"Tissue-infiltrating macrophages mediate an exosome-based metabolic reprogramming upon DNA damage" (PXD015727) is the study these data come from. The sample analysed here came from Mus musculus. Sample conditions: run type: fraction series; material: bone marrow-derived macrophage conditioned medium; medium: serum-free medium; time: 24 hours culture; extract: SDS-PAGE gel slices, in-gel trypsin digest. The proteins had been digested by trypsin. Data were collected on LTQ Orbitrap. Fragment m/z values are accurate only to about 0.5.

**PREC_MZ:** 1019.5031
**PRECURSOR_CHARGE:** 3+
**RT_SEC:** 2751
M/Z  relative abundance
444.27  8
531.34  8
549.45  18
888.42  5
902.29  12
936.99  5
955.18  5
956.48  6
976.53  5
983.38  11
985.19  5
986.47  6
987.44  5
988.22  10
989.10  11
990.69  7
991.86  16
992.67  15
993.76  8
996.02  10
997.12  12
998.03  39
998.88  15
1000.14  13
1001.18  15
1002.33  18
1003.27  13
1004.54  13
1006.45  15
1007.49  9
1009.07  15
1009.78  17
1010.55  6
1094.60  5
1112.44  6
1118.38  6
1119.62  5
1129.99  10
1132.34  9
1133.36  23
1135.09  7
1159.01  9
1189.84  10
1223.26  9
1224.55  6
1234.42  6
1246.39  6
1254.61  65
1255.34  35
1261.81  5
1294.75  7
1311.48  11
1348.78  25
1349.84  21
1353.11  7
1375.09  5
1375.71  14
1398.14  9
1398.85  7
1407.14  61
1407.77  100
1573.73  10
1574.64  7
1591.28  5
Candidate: SGYKIPELSQSLDYIQVM[Oxidation]TYDLHDPK
Confidence in the match: good, 90%
Other candidates: none close
Chemical formula: C137H210N32O45S; Monoisotopic mass: 3055.4849 Da; Residues the ladder does not order: G2-Y3, P6-L8, S9-Q16, V17-T19, Y20-D21, L22-D24, P25-K26
Explained peaks:
444.27 y7++
531.34 b5-H2O+
549.45 b5+
888.42 b8+
990.69 y25+++
1224.55 b21++
1234.42 y10+
1254.61 y21++
1311.48 y22++
1375.09 y23++
1398.14 b24-H2O++
1407.14 b24++